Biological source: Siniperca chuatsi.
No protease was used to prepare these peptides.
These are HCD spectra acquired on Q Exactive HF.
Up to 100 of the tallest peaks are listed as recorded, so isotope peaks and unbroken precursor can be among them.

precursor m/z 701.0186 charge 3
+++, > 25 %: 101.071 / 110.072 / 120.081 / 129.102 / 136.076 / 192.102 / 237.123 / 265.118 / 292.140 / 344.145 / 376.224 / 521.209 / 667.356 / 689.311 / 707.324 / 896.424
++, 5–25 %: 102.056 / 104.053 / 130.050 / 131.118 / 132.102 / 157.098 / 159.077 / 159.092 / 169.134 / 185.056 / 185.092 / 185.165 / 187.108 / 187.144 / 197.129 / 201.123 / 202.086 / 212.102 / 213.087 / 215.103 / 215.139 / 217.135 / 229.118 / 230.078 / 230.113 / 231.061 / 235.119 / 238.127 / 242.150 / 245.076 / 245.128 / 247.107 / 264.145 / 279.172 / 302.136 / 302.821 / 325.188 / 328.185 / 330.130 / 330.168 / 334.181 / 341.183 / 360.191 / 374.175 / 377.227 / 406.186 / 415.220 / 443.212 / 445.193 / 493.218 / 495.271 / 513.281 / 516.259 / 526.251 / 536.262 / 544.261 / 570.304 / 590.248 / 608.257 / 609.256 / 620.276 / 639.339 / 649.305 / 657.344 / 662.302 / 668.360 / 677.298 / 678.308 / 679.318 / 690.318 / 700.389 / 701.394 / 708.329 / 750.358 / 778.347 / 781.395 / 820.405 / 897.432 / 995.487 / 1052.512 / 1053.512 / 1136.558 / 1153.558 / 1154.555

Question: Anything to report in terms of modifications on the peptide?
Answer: No, none to report.

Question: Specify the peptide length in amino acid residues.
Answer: Residues: 19.

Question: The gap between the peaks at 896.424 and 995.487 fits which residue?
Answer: Between the peaks lies a gap of 99.063, matching valine (V), for which the residue mass is 99.068.

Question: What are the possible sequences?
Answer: YTLDDVIQTGVDNPGHPFI [highly likely]

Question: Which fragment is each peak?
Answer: imm(Q) = 101.071, imm(H) = 110.072, imm(F) = 120.081, internal GV-CO = 129.102, y1 = 132.102, imm(Y) = 136.076, internal GV = 157.098, internal TG = 159.077, internal DV-CO = 187.108, internal TL-CO = 187.144, internal TL-H2O = 197.129, internal LD-CO = 201.123, internal NP = 212.102, internal DV = 215.103, internal TL = 215.139, internal PF-CO = 217.135, internal LD = 229.118, internal DN = 230.078, internal QT = 230.113, internal DD = 231.061, internal HP = 235.119, a2 = 237.123, a2 isotope = 238.127, internal IQ = 242.150, internal PF = 245.128, b2-H2O = 247.107, b2 = 265.118, y2 = 279.172, internal PGH = 292.140, internal DVI = 328.185, internal DDV = 330.130, internal TLD = 330.168, y6++ = 334.181, internal LDD = 344.145, b3-H2O = 360.191, y3 = 376.224, y3 isotope = 377.227, internal NPGH = 406.186, internal LDDV = 443.212, internal TLDD = 445.193, y4-H2O = 495.271, y4 = 513.281, internal PGHPF = 536.262, y5 = 570.304, b5-H2O = 590.248, b5 = 608.257, b5 isotope = 609.256, y6 = 667.356, y6 isotope = 668.360, b6-H2O = 689.311, b6-H2O isotope = 690.318, b6 = 707.324, b6 isotope = 708.329, y7 = 781.395, b7 = 820.405, y8 = 896.424, y8 isotope = 897.432, y9 = 995.487, y10 = 1052.512, y10 isotope = 1053.512, y11 = 1153.558, y11 isotope = 1154.555

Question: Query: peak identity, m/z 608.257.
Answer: m/z 608.257 is b5: the first 5 residues (YTLDD), charge 1+.

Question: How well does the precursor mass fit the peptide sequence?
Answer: From the calculated m/z, 701.0127, an error of +8.4 ppm follows.

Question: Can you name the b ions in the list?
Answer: b2, b5, b6 and b7.